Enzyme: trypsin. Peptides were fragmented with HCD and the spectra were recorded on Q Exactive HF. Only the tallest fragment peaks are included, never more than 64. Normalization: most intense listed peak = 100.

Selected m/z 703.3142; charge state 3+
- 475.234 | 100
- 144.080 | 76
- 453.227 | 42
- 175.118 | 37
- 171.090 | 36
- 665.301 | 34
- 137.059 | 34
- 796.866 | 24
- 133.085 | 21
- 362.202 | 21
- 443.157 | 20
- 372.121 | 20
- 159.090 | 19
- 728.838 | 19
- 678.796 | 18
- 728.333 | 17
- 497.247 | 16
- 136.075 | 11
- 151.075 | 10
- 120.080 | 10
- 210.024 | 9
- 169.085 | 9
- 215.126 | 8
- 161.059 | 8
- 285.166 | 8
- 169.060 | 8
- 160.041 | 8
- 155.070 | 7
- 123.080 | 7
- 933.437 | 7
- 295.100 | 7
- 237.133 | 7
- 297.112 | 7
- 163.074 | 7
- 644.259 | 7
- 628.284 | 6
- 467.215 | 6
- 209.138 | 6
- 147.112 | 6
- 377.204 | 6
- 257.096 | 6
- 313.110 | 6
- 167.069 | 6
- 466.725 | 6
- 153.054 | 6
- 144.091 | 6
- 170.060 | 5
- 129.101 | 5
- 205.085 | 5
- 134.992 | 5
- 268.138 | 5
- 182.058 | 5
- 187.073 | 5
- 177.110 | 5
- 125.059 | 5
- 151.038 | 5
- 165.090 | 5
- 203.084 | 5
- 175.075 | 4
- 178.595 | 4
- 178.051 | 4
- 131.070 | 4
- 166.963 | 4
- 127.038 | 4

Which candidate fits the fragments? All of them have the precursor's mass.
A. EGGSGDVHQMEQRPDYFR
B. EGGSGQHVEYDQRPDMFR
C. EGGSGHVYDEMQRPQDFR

Answer: B, EGGSGQHVEYDQRPDMFR. Ion types: b and y; matched: 2 for A, 9 for B and 2 for C.

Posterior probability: 99%
Assigned peaks: 120.08 (Imm-F) | 136.08 (Imm-Y) | 169.06 (b2-H2O) | 175.12 (y1) | 187.07 (b2) | 313.11 (b4-H2O) | 453.23 (y3) | 466.73 (y7-NH3++) | 475.23 (y7++) | 644.26 (b12++) | 665.30 (y5) | 678.80 (y10++) | 728.33 (y11++) | 728.84 (y11++ iso1) | 796.87 (y12++)